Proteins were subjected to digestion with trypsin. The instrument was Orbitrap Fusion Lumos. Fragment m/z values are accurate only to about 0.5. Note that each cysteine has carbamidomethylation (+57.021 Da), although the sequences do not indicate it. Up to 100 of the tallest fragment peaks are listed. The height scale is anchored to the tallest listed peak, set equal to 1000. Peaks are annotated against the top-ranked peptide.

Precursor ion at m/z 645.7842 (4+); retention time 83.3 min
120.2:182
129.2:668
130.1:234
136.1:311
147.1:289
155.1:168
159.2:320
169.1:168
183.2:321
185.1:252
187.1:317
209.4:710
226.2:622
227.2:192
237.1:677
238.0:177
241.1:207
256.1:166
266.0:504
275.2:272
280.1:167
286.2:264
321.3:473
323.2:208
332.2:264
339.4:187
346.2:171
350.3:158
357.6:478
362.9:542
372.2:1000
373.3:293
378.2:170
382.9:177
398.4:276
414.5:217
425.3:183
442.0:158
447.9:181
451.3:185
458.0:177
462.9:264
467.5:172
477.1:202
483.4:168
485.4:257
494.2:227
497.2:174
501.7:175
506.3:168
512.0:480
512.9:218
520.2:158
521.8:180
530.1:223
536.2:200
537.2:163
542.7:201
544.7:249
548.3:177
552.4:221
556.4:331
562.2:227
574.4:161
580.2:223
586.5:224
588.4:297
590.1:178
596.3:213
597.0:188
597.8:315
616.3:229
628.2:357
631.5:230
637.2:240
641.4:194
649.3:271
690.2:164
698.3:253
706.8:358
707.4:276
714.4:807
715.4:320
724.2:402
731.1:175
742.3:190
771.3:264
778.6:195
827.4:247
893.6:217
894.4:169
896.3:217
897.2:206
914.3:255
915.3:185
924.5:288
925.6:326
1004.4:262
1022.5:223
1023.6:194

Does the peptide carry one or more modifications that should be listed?
Affirmative: phosphorylation on S11 and phosphorylation on S12.

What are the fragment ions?
147.1 y1 +K; 275.2 y2 +K; 372.2 y3 +P; 485.4 y4 +L; 556.4 y5 +A; 714.4 y7 +GT; 628.2 y11^2+; 237.1 b2 +HV; 350.3 b3 +I; 536.2 b5 +AD; 649.3 b6 +L; 129.2 y1-H2O; 332.2 b3-H2O; 698.3 b12-H3PO4^2+; 373.3 y3 isotope; 715.4 y7 isotope

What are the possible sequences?
HVIADLEDHES[+79.9663]S[+79.9663]DEEGTALPKK [0.98]

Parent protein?
Vacuolar transporter chaperone 3 complex subunit 3 (VTC3, Q02725), residues 611 to 632.

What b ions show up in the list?
b2, b3, b5 and b6.

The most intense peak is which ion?
The peak at m/z 372.2 is the ion y3, which here means the last 3 residues (PKK), charge 1+.

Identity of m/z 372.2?
The ion observed at m/z 372.2 is y3. It represents the last 3 residues (PKK), charge 1+.